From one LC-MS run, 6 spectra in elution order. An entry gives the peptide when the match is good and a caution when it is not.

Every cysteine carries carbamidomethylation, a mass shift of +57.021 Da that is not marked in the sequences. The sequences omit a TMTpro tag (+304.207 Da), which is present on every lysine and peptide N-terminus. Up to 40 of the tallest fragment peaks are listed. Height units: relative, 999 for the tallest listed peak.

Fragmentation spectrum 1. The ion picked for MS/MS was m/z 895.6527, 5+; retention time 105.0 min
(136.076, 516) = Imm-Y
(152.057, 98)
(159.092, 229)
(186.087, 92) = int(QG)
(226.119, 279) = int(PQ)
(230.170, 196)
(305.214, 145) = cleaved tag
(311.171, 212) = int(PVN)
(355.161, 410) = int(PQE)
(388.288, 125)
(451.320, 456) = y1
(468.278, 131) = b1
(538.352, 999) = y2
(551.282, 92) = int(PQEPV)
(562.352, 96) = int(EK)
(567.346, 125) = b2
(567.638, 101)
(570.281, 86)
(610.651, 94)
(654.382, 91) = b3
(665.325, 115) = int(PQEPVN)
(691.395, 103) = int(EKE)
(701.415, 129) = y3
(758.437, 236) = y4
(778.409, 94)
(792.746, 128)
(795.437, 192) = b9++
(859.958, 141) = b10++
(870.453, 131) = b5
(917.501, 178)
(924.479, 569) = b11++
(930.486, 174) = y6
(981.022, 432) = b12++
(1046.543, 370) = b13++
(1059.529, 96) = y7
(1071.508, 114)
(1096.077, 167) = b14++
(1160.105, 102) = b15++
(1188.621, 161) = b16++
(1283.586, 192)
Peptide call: YVSSEGTEKEEIMVQGMPQEPVNIEEGDGYSK at M+2 [fairly confident]
Calculated mass: 4471.2232 Da | Residues the ladder does not order: S4-E5, G6-K9, M17-E25, G27-D28

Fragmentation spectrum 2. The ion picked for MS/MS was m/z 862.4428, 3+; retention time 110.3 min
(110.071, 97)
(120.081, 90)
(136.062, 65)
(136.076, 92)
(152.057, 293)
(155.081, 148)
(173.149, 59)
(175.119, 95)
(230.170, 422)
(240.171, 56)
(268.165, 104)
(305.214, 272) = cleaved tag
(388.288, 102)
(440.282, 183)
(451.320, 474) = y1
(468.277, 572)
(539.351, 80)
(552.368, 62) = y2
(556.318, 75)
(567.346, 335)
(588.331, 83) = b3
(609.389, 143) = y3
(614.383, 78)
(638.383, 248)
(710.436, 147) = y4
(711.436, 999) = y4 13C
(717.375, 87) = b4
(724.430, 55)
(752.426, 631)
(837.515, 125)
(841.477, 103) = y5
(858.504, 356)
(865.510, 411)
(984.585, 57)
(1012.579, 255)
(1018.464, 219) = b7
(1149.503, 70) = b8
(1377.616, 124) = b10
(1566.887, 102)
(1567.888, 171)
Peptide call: GPEEEGDMLDPGLVMTGTK at M+1 [confident]
Calculated mass: 2583.3057 Da | Residues the ladder does not order: G1-E3, E5-D7, L9-D10, P11-V14

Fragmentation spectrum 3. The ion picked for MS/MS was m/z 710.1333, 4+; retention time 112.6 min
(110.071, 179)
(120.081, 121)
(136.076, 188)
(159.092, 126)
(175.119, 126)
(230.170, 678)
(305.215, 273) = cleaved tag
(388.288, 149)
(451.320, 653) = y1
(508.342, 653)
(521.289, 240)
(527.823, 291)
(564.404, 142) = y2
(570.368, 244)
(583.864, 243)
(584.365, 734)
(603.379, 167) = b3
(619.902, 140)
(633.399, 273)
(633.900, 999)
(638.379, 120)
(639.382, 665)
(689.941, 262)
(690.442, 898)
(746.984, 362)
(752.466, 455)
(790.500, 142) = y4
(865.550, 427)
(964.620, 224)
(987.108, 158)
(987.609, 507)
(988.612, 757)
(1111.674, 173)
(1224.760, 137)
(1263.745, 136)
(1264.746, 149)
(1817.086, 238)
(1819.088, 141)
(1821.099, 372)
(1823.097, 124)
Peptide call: NLADATIEINTDDNLEPELK at M+1 [tentative]

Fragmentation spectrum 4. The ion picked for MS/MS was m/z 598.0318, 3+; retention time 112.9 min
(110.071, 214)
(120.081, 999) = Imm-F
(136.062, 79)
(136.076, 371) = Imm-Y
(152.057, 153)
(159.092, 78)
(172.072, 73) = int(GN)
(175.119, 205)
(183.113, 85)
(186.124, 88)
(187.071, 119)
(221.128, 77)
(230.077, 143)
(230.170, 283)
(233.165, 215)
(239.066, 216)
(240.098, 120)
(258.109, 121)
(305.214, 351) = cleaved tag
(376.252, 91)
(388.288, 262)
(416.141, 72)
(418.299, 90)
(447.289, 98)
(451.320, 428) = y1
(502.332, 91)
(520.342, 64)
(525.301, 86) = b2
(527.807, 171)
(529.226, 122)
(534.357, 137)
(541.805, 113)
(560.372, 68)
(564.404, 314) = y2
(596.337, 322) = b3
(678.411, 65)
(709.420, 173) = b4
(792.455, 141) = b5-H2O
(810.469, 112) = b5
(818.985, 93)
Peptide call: YGAITFGNVLK at M+1 [fairly confident]
Calculated mass: 1790.0588 Da | Residues the ladder does not order: Y1-G2, F6-V9

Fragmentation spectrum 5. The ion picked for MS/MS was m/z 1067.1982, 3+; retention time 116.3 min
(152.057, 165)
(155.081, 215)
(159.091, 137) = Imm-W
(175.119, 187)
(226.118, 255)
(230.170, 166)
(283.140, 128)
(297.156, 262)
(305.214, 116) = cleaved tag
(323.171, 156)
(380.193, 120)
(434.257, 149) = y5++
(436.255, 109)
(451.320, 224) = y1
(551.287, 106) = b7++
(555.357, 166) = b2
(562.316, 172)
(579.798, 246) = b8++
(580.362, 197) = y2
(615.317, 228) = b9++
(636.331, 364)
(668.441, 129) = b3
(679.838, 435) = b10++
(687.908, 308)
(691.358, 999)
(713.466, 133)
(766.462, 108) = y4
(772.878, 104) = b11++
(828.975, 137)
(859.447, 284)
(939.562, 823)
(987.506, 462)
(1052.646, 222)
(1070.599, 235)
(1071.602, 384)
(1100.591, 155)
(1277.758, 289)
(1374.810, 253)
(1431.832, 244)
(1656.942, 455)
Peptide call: LHICASDGAEWLEEATEDTSVEK at M+1 [confident]
Calculated mass: 3197.5684 Da | Residues the ladder does not order: L1-H2, C4-D7, L12-D18, S20-V21

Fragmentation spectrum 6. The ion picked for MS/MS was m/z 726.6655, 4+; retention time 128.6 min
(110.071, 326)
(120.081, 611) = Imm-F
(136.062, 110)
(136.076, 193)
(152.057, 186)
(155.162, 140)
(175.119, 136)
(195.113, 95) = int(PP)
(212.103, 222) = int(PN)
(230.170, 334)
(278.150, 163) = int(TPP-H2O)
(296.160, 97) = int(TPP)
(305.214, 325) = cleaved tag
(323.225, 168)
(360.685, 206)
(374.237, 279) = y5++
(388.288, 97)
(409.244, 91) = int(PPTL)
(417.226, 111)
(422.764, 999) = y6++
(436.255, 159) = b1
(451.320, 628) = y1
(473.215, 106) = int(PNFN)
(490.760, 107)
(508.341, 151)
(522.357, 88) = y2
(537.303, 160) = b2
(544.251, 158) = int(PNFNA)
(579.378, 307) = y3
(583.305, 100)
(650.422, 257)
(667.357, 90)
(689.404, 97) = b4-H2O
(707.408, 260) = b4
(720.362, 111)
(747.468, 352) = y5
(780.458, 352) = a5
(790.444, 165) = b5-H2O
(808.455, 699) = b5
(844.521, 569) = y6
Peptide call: MTLGTPPTLPNFNALSVPPAGAK at M+1 [fairly confident]
Calculated mass: 2901.6283 Da | Residues the ladder does not order: L3-G4, P6-V17, P19-A20

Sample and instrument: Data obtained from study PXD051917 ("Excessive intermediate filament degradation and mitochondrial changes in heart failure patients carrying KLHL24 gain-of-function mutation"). Sample source (organism): Homo sapiens. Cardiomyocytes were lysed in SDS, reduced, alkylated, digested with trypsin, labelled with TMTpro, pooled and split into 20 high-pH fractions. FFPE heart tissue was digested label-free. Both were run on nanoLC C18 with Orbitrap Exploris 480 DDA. Enzymatic digestion was performed using trypsin. Recorded with HCD fragmentation (instrument: Orbitrap Exploris 480).